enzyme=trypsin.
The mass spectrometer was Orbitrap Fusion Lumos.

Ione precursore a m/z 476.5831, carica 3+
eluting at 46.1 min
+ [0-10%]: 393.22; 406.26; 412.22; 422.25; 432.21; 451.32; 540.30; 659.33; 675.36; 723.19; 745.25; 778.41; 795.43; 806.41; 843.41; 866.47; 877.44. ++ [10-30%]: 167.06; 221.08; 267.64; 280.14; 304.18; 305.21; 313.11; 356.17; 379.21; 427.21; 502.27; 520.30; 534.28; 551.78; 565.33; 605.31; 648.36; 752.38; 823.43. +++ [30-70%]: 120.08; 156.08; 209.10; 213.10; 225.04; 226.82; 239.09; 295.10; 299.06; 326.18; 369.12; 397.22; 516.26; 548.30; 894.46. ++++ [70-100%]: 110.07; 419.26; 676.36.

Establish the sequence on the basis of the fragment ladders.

The 3+ precursor ion, m/z 476.5831, has neutral mass 1426.727 Da.

y fragments, read from the C-terminus, starting with one water and one proton (19.018):
y1 156.08: +137.06 = H
y2 213.10: +57.02 = G
y3 326.18: +113.08 = L/I
y4 397.22: +71.04 = A
y5 534.28: +137.06 = H
y6 605.31: +71.03 = A
y7 752.38: +147.07 = F
Step from the final y ion to the whole peptide (MH+): 675.35 = an unresolved gap

For the b series, read from the N-terminus and start from a proton (1.007):
b1 419.26: +418.25 = N with the terminal +304.21
b2 548.30: +129.04 = E
b3 676.36: +128.06 = Q
b4 823.43: +147.07 = F
b5 894.46: +71.03 = A

The matching peptide is (+304.21)-NEQFAHALGH; 1426.728 Da is its calculated mass. The mass differences alone cannot distinguish L from I.

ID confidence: confident
Labelled peaks:
110.07: immonium H
120.08: immonium F
156.08: y1
209.10: int AH
213.10: y2
267.64: y5++
280.14: int AHA
305.21: cleaved tag
326.18: y3
356.17: int FAH
379.21: y4-H2O
393.22: int AHAL
397.22: y4
419.26: b1
427.21: int FAHA
432.21: y8-NH3++
516.26: b6++
520.30: a2
534.28: y5
548.30: b2
551.78: b7++
605.31: y6
648.36: a3
659.33: b3-NH3
676.36: b3
752.38: y7
795.43: a4
806.41: b4-NH3
823.43: b4
866.47: a5
877.44: b5-NH3
894.46: b5